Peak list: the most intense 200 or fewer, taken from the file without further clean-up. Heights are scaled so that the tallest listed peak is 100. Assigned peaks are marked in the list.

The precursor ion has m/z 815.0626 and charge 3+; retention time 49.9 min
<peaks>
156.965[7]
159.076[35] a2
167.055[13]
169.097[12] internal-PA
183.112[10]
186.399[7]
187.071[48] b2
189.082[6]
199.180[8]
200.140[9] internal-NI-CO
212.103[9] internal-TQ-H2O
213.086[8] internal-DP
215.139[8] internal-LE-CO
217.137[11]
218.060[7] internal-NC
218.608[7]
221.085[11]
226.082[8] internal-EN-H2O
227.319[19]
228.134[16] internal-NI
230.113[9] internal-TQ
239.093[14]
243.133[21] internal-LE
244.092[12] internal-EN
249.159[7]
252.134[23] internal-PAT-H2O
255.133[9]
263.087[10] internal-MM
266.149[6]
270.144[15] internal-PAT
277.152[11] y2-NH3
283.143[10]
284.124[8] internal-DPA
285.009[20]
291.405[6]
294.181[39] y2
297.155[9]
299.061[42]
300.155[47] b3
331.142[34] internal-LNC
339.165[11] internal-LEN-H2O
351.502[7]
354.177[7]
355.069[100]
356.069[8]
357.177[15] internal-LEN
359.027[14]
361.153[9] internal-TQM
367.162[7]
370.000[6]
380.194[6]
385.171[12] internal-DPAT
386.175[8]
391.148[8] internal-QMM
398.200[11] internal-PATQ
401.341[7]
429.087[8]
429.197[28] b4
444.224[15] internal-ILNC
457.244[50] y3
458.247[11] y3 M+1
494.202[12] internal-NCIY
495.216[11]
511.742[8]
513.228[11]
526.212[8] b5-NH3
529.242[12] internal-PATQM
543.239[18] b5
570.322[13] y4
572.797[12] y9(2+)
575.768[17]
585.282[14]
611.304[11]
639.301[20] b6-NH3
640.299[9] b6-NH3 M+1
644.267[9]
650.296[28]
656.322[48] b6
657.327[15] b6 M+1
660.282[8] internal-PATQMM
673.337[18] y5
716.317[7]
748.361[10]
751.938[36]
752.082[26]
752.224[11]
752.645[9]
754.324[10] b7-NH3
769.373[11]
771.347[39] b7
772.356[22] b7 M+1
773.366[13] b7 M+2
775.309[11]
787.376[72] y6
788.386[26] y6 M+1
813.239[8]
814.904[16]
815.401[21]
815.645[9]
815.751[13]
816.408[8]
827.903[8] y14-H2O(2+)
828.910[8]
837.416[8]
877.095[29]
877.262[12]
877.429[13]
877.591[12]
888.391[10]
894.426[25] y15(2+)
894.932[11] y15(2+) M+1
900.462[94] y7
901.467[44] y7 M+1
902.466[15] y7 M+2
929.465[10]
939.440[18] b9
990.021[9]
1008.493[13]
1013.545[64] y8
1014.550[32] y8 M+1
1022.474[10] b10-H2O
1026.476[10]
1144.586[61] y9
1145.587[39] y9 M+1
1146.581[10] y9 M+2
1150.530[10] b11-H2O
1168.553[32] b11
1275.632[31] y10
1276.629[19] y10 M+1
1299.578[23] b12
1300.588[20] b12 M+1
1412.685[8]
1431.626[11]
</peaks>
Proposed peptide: DALENIDPATQMMILNCIYFK
Certainty: 0.99
Runners-up: none found
Formula: C108H171N25O33S3 | Error: +1.1 ppm | Cleavages seen: 16 of 20 | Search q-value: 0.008 | Order not shown by the fragments: D1-A2, P8-A9, T10-Q11, F20-K21

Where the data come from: Conditions of this sample: material: plasma. Digested with trypsin. Fragmentation method: HCD.